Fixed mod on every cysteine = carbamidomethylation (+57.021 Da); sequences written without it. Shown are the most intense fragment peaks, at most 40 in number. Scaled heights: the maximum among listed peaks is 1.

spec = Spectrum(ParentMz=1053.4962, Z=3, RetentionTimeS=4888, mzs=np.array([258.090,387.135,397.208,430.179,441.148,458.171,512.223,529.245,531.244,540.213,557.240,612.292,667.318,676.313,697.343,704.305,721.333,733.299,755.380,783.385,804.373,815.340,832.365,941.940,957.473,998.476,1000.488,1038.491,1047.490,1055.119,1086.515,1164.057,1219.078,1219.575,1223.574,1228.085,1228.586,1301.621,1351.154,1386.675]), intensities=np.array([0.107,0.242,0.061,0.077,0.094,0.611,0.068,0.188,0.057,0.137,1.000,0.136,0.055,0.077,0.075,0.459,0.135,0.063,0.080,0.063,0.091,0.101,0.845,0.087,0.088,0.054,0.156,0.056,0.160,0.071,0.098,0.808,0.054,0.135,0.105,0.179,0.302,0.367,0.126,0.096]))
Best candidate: CPEAVFQPSFLGMETAGIHETTYNSIMK
Estimated confidence: almost certain, 99%
Mods: only the fixed ones | Calculated mass: 3157.4559 Da | Mass error: +3.4 ppm | Explained intensity: 89% | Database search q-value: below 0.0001 | Measured neutral mass: 3157.467 Da | Order taken from the database: C1-P2, P8-F10, G12-E14, T15-A16, G17-I18, Y23-K28
Matched peaks: [(755.380, "y6"), (957.473, "y8"), (1086.515, "y9"), (1223.574, "y10"), (612.292, "y10 2+"), (697.343, "y12 2+"), (783.385, "y14 2+"), (941.940, "y17 2+"), (998.476, "y18 2+"), (1164.057, "y21 2+"), (1228.085, "y22 2+"), (1301.621, "y23 2+"), (1351.154, "y24 2+"), (1386.675, "y25 2+"), (258.090, "b2"), (387.135, "b3"), (458.171, "b4"), (557.240, "b5"), (704.305, "b6"), (832.365, "b7"), (1219.078, "y22-H2O 2+"), (1219.575, "y22-NH3 2+"), (815.340, "b7-NH3"), (430.179, "a4"), (529.245, "a5"), (676.313, "a6"), (804.373, "a7"), (1047.490, "precursor-H2O 3+"), (397.208, "int(PEAV)"), (1228.586, "y22 2+ 13C")]

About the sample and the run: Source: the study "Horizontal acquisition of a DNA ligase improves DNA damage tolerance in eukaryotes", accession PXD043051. The specimen is from Adineta vaga. Conditions of this sample: material: whole animal soluble protein extract. Enzymatic digestion was performed using trypsin. The peptides were measured on timsTOF Pro.